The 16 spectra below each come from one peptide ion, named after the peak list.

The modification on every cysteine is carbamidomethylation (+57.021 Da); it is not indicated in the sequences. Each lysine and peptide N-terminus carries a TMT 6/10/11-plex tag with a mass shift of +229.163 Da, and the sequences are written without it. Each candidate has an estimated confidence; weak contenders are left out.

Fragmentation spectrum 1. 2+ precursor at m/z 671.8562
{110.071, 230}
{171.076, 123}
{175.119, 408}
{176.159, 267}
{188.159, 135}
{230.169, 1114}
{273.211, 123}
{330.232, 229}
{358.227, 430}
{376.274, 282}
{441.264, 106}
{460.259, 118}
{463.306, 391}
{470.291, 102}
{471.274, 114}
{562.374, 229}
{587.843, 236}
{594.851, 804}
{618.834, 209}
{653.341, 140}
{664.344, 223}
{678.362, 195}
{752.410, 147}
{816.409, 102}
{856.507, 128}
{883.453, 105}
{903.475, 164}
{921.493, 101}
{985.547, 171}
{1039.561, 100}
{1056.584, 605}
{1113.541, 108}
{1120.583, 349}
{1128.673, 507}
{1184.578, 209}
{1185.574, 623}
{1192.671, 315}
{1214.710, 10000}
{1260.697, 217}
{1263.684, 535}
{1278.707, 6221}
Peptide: TEFAPQHQR (prob. 90%)
Interpreted peaks: 110.071: H immonium, 175.119: y1, 230.169: tag ion, 460.259: b2, 678.362: b4, 883.453: y7, 903.475: b6

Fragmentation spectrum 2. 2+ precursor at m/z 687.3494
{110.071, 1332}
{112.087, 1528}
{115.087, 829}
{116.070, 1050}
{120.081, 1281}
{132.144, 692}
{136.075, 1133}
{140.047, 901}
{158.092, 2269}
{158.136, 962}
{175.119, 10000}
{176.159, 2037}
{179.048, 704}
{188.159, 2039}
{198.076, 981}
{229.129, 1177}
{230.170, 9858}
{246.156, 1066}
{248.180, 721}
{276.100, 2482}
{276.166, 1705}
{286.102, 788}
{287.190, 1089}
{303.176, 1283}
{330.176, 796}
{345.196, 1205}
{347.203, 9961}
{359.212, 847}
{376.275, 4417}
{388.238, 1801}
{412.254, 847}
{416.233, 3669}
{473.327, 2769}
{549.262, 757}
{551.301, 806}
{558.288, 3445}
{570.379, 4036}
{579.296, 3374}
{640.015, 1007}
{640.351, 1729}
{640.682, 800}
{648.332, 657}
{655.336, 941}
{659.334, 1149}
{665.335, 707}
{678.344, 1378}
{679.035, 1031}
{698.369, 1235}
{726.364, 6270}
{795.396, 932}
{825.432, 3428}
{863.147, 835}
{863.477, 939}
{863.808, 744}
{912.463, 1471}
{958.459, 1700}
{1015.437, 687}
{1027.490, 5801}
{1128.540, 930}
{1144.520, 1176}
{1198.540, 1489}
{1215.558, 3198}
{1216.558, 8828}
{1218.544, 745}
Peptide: GEYFVSDTAR (prob. 99%)
Interpreted peaks: 112.087: R-NH3 immonium, 120.081: F immonium, 136.075: Y immonium, 158.092: y1-NH3, 175.119: y1, 229.129: y2-NH3, 230.170: tag ion, 246.156: y2, 287.190: b1, 330.176: y3-NH3, 347.203: y3, 388.238: a2, 416.233: b2, 549.262: y5, 551.301: a3, 579.296: b3, 648.332: y6, 678.344: prec-H2O^2, 698.369: a4, 726.364: b4, 795.396: y7, 825.432: b5, 912.463: b6, 958.459: y8, 1027.490: b7, 1128.540: b8

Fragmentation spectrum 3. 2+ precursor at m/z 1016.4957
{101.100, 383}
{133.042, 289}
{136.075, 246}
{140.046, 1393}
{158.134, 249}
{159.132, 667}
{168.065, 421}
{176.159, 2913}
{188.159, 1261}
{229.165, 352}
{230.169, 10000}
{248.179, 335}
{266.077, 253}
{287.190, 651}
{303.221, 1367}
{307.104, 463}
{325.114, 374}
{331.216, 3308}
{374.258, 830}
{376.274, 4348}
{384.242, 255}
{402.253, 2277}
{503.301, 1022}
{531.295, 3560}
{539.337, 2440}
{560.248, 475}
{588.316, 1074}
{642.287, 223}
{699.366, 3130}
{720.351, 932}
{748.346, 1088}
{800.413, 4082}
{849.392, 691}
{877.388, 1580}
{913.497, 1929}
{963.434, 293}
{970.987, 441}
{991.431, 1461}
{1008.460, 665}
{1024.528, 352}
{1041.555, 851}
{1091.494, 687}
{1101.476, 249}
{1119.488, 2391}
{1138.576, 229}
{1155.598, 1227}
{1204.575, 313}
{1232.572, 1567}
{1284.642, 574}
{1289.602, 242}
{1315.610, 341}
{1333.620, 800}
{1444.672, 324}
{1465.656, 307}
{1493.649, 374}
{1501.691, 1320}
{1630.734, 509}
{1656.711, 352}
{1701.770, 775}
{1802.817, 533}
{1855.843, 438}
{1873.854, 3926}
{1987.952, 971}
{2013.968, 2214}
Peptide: TAEGCENQLTCYK (prob. 99%)
Interpreted peaks: 133.042: C(cam) immonium, 136.075: Y immonium, 230.169: tag ion, 303.221: a1, 331.216: b1, 374.258: a2, 376.274: y1, 384.242: b2-H2O, 402.253: b2, 503.301: a3, 531.295: b3, 539.337: y2, 588.316: b4, 699.366: y3, 720.351: a5, 748.346: b5, 800.413: y4, 849.392: a6, 877.388: b6, 913.497: y5, 963.434: a7, 991.431: b7, 1024.528: y6-NH3, 1041.555: y6, 1091.494: a8, 1101.476: b8-H2O, 1119.488: b8, 1138.576: y7-NH3, 1155.598: y7, 1204.575: a9, 1232.572: b9, 1284.642: y8, 1315.610: b10-H2O, 1333.620: b10, 1444.672: y9, 1465.656: a11, 1493.649: b11, 1501.691: y10, 1630.734: y11, 1656.711: b12, 1701.770: y12

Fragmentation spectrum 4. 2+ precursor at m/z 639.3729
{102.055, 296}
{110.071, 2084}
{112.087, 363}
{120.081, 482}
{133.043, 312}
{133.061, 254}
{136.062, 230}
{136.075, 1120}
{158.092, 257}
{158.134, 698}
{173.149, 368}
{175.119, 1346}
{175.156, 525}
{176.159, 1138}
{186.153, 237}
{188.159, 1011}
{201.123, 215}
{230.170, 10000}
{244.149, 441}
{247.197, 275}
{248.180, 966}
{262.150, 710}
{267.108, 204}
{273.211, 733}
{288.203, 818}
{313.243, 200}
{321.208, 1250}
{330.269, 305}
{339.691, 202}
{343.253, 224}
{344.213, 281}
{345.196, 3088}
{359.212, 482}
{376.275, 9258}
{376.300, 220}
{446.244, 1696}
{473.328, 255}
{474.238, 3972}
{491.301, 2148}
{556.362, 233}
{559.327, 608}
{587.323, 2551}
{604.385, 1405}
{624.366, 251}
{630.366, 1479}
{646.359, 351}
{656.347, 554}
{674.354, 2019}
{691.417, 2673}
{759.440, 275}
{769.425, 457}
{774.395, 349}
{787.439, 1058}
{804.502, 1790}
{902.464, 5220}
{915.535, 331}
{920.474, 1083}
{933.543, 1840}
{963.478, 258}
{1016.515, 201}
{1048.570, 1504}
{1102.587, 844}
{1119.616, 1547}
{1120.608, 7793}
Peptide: DELSLDK (prob. 99%)
Interpreted peaks: 102.055: E immonium, 201.123: int(LS), 230.170: tag ion, 345.196: b1, 376.275: y1, 446.244: a2, 474.238: b2, 491.301: y2, 559.327: a3, 587.323: b3, 604.385: y3, 630.366: prec-H2O^2, 646.359: a4, 656.347: b4-H2O, 674.354: b4, 691.417: y4, 759.440: a5, 769.425: b5-H2O, 787.439: b5, 804.502: y5, 902.464: b6, 915.535: y6-H2O, 933.543: y6

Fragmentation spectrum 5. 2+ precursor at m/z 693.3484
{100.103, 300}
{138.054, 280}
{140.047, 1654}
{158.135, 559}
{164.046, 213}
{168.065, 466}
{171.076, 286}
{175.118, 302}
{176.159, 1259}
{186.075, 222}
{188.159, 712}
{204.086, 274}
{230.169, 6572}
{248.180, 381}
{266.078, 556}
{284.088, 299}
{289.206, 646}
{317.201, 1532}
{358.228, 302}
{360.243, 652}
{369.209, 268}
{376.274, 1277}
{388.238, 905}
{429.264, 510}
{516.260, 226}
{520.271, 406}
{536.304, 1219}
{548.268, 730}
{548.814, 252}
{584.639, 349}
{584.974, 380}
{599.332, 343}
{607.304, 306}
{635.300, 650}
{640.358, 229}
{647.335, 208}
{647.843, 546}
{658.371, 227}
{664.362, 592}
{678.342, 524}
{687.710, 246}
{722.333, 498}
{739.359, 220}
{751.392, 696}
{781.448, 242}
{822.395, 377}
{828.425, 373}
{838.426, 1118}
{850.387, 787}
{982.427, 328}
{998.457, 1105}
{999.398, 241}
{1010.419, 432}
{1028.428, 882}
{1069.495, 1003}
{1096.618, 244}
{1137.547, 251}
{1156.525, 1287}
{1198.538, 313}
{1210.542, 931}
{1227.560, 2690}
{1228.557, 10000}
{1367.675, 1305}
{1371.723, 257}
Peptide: SACSSQCK (prob. 99%)
Interpreted peaks: 230.169: tag ion, 289.206: a1, 317.201: b1, 360.243: a2, 376.274: y1, 388.238: b2, 520.271: a3, 536.304: y2, 548.268: b3, 607.304: a4, 635.300: b4, 647.335: y3-NH3, 664.362: y3, 722.333: b5, 751.392: y4, 822.395: a6, 838.426: y5, 850.387: b6, 982.427: a7, 998.457: y6, 1010.419: b7, 1069.495: y7

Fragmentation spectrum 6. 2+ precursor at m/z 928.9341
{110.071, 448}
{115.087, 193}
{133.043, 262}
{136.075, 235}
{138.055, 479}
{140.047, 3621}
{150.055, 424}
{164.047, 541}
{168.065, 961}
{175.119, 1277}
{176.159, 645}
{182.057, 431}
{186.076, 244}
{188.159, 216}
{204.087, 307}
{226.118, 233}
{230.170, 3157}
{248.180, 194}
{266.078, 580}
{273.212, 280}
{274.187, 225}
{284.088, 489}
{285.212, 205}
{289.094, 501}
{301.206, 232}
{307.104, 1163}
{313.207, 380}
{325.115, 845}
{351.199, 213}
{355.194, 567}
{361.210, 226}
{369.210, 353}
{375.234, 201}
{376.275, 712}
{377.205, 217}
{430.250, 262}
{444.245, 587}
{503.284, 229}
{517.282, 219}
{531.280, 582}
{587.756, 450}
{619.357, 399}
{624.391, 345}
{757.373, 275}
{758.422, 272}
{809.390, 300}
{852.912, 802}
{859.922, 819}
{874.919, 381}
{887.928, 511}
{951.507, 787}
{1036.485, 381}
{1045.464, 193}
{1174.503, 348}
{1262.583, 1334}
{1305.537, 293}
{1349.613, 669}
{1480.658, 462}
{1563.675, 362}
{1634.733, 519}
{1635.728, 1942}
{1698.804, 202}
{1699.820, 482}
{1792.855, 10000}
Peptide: M(ox)MSPECQEMLTVR (prob. 90%)
Interpreted peaks: 133.043: C(cam) immonium, 175.119: y1, 230.170: tag ion, 274.187: y2, 375.234: y3, 377.205: b1, 444.245: b2-CH4SO, 531.280: b3-CH4SO, 619.357: y5, 757.373: b5-CH4SO, 1036.485: y8, 1045.464: b7-CH4SO, 1174.503: b8-CH4SO, 1262.583: y10, 1305.537: b9-CH4SO, 1349.613: y11, 1480.658: y12

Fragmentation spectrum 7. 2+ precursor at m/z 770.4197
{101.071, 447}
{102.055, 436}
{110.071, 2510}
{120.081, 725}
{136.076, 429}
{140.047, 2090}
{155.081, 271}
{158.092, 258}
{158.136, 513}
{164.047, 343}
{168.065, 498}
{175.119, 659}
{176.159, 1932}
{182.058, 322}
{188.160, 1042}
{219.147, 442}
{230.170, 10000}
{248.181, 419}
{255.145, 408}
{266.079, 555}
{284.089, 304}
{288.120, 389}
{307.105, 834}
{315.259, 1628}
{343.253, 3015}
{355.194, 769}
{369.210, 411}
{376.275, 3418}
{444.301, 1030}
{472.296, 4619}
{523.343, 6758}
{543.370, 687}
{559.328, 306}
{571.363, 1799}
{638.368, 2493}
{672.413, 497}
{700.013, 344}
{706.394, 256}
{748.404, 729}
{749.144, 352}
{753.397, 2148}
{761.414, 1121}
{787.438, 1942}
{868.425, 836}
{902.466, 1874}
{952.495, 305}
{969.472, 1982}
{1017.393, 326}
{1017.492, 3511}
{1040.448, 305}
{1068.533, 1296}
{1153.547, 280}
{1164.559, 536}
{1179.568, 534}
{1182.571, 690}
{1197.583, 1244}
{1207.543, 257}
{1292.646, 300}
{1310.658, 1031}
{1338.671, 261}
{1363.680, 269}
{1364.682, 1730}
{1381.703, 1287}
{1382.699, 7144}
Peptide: LEVTDDDFK (prob. 99%)
Interpreted peaks: 102.055: E immonium, 120.081: F immonium, 230.170: tag ion, 315.259: a1, 343.253: b1, 376.275: y1, 444.301: a2, 472.296: b2, 523.343: y2, 543.370: a3, 571.363: b3, 638.368: y3, 672.413: b4, 753.397: y4, 761.414: prec-H2O^2, 787.438: b5, 868.425: y5, 902.466: b6, 969.472: y6, 1017.492: b7, 1068.533: y7, 1164.559: b8, 1179.568: y8-H2O, 1197.583: y8

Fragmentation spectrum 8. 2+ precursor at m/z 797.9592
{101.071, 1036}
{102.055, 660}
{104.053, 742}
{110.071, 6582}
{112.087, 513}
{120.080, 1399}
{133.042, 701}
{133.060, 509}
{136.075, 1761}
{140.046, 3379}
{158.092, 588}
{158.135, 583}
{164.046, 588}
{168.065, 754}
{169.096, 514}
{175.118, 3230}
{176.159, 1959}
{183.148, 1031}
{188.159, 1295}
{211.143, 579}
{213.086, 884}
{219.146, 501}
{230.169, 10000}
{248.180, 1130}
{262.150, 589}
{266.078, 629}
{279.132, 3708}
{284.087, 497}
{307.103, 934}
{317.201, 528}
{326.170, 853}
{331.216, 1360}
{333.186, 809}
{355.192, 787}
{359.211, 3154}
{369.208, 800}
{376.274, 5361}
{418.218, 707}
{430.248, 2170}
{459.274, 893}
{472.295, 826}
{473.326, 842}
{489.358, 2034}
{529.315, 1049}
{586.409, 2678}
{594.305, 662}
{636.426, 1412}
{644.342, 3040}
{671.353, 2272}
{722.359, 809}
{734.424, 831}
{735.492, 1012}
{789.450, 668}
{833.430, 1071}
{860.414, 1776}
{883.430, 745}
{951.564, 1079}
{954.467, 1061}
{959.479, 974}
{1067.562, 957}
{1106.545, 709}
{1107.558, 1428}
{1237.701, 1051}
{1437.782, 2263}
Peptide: EAVDSEVFLK (prob. 99%)
Interpreted peaks: 102.055: E immonium, 120.080: F immonium, 230.169: tag ion, 331.216: a1, 359.211: b1, 376.274: y1, 430.248: b2, 489.358: y2, 529.315: b3, 636.426: y3, 644.342: b4, 735.492: y4, 860.414: b6, 951.564: y6, 959.479: b7, 1106.545: b8

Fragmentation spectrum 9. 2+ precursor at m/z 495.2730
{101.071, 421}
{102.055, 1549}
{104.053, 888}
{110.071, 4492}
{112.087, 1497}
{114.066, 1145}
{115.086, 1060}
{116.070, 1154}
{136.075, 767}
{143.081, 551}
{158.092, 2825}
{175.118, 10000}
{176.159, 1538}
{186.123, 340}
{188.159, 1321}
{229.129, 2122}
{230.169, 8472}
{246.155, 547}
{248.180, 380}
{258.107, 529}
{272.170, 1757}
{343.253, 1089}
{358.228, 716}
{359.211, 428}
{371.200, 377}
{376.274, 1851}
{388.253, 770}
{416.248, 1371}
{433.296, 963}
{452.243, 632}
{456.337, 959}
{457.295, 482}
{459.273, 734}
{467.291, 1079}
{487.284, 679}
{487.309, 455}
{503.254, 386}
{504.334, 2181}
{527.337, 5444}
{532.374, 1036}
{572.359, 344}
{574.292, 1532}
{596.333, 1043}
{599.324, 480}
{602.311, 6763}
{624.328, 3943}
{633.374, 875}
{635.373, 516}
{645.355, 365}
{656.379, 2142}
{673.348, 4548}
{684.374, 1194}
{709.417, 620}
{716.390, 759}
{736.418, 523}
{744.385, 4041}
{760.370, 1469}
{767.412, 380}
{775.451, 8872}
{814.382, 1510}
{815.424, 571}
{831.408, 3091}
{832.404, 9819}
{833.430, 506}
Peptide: WADAAAR (prob. 99%)
Interpreted peaks: 112.087: R-NH3 immonium, 158.092: y1-NH3, 175.118: y1, 229.129: y2-NH3, 230.169: tag ion, 246.155: y2, 258.107: int(ADA), 371.200: y4-NH3, 388.253: a1, 416.248: b1, 487.284: b2, 503.254: y5, 574.292: y6, 602.311: b3, 645.355: a4, 673.348: b4, 716.390: a5, 744.385: b5, 815.424: b6

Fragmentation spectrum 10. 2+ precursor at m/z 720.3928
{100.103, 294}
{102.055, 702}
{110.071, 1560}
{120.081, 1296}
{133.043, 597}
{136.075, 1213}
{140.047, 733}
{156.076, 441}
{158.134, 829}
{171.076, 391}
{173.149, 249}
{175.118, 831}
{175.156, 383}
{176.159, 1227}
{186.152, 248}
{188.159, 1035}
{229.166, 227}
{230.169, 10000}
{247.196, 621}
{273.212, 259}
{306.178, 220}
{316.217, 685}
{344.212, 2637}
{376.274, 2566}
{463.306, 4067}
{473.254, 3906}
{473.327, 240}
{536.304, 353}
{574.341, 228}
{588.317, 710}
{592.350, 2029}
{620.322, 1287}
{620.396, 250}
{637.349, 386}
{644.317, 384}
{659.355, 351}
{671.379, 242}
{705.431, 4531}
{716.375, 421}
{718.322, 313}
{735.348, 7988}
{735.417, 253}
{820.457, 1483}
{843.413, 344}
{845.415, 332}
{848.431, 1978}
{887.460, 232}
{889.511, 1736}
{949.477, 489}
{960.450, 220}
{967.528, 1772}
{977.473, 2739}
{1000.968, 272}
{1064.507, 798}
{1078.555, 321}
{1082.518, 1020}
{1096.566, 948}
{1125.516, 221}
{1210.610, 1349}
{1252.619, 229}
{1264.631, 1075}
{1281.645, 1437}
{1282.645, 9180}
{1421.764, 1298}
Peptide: NEFDIESK (prob. 99%)
Interpreted peaks: 102.055: E immonium, 120.081: F immonium, 230.169: tag ion, 316.217: a1, 344.212: b1, 376.274: y1, 463.306: y2, 473.254: b2, 574.341: y3-H2O, 592.350: y3, 620.322: b3, 705.431: y4, 718.322: b4-NH3, 735.348: b4, 820.457: y5, 848.431: b5, 949.477: a6, 960.450: b6-NH3, 967.528: y6, 977.473: b6, 1064.507: b7, 1078.555: y7-H2O, 1096.566: y7

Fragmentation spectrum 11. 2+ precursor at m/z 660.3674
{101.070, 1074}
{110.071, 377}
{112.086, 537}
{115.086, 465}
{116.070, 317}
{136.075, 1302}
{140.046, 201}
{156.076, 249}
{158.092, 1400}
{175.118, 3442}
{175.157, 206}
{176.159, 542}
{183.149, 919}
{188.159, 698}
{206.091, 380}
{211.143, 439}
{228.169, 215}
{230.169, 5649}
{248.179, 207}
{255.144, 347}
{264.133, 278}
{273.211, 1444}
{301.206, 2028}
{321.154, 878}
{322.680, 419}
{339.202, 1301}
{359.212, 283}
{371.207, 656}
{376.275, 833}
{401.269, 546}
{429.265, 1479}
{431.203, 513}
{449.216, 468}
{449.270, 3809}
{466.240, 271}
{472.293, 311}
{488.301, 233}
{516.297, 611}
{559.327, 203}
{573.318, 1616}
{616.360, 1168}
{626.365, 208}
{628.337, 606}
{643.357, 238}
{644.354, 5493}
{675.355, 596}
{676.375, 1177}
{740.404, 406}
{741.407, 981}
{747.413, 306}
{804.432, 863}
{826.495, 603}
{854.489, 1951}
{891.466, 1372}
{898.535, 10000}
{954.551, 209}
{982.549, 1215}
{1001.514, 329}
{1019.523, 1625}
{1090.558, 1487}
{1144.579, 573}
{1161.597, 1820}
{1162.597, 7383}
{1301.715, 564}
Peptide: AQSGAPIQYR (prob. 99%)
Interpreted peaks: 101.070: Q immonium, 112.086: R-NH3 immonium, 136.075: Y immonium, 158.092: y1-NH3, 175.118: y1, 230.169: tag ion, 273.211: a1, 301.206: b1, 321.154: y2-NH3, 339.202: int(PIQ), 401.269: a2, 429.265: b2, 449.216: y3-NH3, 466.240: y3, 488.301: a3, 516.297: b3, 573.318: b4, 616.360: a5, 644.354: b5, 676.375: y5, 741.407: b6, 747.413: y6, 804.432: y7, 826.495: a7, 854.489: b7, 891.466: y8, 954.551: a8, 982.549: b8, 1001.514: y9-H2O, 1019.523: y9

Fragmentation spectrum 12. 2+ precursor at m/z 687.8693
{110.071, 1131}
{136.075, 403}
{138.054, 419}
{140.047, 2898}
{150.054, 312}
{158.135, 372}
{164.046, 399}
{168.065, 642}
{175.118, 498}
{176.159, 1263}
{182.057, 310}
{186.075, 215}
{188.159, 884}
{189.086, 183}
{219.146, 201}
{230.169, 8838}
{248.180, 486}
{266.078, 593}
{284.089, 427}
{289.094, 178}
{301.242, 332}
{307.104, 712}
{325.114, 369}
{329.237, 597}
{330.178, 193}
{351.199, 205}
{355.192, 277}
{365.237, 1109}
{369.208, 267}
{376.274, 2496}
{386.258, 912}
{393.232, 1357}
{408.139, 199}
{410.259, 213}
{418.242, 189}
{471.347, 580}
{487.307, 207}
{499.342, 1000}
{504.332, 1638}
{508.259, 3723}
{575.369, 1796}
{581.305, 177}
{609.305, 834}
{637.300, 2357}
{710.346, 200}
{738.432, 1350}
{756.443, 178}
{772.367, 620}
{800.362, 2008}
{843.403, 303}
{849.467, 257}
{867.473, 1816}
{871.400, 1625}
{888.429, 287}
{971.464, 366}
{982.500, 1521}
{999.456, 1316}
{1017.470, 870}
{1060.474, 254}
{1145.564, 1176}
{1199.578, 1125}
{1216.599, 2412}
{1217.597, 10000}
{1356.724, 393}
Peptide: YDEYAQK (prob. 99%)
Interpreted peaks: 136.075: Y immonium, 230.169: tag ion, 365.237: a1, 376.274: y1, 393.232: b1, 408.139: int(DEY), 487.307: y2-NH3, 504.332: y2, 508.259: b2, 575.369: y3, 609.305: a3, 637.300: b3, 738.432: y4, 772.367: a4, 800.362: b4, 843.403: a5, 849.467: y5-H2O, 867.473: y5, 871.400: b5, 971.464: a6, 982.500: y6, 999.456: b6

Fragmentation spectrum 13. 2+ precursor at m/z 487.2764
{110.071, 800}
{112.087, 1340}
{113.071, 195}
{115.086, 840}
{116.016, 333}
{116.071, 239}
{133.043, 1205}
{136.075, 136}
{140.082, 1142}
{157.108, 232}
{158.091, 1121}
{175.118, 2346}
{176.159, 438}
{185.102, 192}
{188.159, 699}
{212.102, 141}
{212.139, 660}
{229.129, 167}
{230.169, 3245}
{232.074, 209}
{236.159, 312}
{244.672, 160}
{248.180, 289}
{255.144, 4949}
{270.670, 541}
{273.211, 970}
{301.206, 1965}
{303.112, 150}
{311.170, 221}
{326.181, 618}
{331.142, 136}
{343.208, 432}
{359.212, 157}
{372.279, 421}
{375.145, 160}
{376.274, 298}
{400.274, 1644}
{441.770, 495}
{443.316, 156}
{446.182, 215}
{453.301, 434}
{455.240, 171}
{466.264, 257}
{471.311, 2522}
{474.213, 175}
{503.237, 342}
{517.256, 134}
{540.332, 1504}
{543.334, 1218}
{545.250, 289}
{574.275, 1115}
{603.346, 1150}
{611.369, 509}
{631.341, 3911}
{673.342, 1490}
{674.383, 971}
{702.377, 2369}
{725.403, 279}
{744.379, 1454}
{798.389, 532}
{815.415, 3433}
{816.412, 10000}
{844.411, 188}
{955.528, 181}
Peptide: AVACAPR (prob. 99%)
Interpreted peaks: 112.087: R-NH3 immonium, 133.043: C(cam) immonium, 157.108: y1-H2O, 158.091: y1-NH3, 175.118: y1, 230.169: tag ion, 232.074: int(AC), 255.144: y2-NH3, 273.211: a1, 301.206: b1, 303.112: int(ACA), 326.181: y3-NH3, 331.142: int(VAC), 343.208: y3, 372.279: a2, 400.274: b2, 443.316: a3, 453.301: b3-H2O, 471.311: b3, 503.237: y4, 574.275: y5, 603.346: a4, 631.341: b4, 673.342: y6, 674.383: a5, 702.377: b5

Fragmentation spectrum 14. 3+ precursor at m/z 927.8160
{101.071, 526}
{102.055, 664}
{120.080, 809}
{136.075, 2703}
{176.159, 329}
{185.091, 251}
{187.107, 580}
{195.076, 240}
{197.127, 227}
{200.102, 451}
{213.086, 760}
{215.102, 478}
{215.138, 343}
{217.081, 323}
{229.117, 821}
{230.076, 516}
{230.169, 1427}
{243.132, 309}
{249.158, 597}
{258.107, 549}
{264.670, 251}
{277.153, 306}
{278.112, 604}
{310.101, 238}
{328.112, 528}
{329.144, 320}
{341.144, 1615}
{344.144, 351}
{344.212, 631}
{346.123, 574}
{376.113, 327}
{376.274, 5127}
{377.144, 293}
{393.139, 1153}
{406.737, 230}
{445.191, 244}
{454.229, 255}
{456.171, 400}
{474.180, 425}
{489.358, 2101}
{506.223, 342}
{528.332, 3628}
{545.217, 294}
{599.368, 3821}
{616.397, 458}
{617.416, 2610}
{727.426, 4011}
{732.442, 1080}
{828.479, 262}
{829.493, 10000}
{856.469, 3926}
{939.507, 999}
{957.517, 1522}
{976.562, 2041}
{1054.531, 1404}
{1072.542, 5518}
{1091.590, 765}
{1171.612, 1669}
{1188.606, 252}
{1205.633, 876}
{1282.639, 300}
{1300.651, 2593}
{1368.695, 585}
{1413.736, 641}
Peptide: NALAQETDVELYNDFPDQIK (prob. 99%)
Interpreted peaks: 101.071: Q immonium, 102.055: E immonium, 120.080: F immonium, 136.075: Y immonium, 185.091: int(PD-CO), 187.107: int(DV-CO), 200.102: int(AQ), 213.086: int(PD), 215.102: int(DV), 215.138: int(EL-CO), 217.081: int(TD), 229.117: int(VE), 230.076: int(ND), 230.169: tag ion, 243.132: int(EL), 249.158: int(LY-CO), 258.107: int(QE), 277.153: int(LY), 278.112: int(YN), 328.112: int(ETD-H2O), 329.144: int(AQE), 341.144: int(PDQ), 344.144: int(DVE), 344.212: b1, 346.123: int(ETD), 376.274: y1, 377.144: int(NDF), 393.139: int(YND), 406.737: y5-NH3^2, 445.191: int(ETDV), 454.229: int(PDQI), 474.180: int(QETD), 489.358: y2, 506.223: int(LYND), 528.332: b3, 599.368: b4, 617.416: y3, 727.426: b5, 732.442: y4, 828.479: a6, 829.493: y5, 856.469: b6, 939.507: b7-H2O, 957.517: b7, 976.562: y6, 1054.531: b8-H2O, 1072.542: b8, 1091.590: y7, 1171.612: b9, 1188.606: y8-NH3, 1205.633: y8, 1282.639: b10-H2O, 1300.651: b10, 1368.695: y9, 1413.736: b11

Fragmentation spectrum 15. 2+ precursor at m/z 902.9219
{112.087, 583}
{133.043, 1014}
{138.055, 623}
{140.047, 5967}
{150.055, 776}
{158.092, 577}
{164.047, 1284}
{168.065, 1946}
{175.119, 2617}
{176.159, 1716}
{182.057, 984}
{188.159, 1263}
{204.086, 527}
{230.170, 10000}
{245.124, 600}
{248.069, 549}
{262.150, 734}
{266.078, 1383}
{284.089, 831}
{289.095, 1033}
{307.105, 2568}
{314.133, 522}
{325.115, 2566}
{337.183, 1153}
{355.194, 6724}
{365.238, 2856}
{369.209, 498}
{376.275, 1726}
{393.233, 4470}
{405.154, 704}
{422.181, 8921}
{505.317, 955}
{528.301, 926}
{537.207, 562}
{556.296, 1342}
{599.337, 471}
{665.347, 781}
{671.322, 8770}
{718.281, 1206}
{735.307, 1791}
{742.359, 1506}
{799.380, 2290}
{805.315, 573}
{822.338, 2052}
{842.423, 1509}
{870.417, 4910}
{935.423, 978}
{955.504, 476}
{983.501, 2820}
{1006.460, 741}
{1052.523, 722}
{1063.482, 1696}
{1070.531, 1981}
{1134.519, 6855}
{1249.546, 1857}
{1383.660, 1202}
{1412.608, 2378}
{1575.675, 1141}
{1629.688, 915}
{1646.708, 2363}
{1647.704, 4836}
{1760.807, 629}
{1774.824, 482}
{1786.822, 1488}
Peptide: YYDAGAISPTDCSR (prob. 99%)
Interpreted peaks: 112.087: R-NH3 immonium, 133.043: C(cam) immonium, 158.092: y1-NH3, 175.119: y1, 230.170: tag ion, 245.124: y2-NH3, 248.069: int(CS), 262.150: y2, 314.133: int(PTD), 365.238: a1, 369.209: int(AISP), 393.233: b1, 405.154: y3-NH3, 422.181: y3, 528.301: a2, 537.207: y4, 556.296: b2, 671.322: b3, 718.281: y6-NH3, 735.307: y6, 742.359: b4, 799.380: b5, 805.315: y7-NH3, 822.338: y7, 842.423: a6, 870.417: b6, 935.423: y8, 955.504: a7, 983.501: b7, 1006.460: y9, 1052.523: b8-H2O, 1063.482: y10, 1070.531: b8, 1134.519: y11, 1249.546: y12, 1383.660: b11, 1412.608: y13

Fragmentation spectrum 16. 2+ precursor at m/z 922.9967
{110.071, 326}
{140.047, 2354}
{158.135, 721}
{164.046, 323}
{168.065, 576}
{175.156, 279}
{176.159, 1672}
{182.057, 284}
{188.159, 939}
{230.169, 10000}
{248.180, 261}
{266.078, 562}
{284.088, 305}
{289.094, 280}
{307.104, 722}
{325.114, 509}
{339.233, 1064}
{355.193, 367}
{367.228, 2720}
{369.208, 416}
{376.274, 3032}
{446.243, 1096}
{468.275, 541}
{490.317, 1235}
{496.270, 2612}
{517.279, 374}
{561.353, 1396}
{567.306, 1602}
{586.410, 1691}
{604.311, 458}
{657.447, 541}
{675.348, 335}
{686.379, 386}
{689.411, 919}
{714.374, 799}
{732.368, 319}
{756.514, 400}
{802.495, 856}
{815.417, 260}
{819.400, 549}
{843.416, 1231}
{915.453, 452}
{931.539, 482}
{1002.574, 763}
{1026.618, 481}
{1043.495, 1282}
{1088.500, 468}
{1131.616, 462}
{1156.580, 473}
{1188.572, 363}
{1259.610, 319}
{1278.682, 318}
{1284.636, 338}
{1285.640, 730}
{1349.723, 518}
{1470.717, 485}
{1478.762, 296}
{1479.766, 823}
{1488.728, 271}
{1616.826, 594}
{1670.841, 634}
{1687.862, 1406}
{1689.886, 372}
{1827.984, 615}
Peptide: HEAFEAELQANK (prob. 99%)
Interpreted peaks: 110.071: H immonium, 230.169: tag ion, 339.233: a1, 367.228: b1, 376.274: y1, 468.275: a2, 490.317: y2, 496.270: b2, 561.353: y3, 567.306: b3, 686.379: a4, 689.411: y4, 714.374: b4, 802.495: y5, 815.417: a5, 843.416: b5, 931.539: y6, 1002.574: y7, 1043.495: b7, 1131.616: y8, 1156.580: b8, 1278.682: y9, 1284.636: b9, 1349.723: y10, 1478.762: y11

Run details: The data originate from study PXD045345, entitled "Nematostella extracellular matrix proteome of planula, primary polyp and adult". The biological source of the sample is Nematostella vectensis. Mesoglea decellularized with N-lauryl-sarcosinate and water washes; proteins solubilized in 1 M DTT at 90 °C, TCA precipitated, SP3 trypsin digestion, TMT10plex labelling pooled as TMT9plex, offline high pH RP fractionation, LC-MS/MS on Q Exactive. Proteolysis was carried out with trypsin. Recorded on Q Exactive.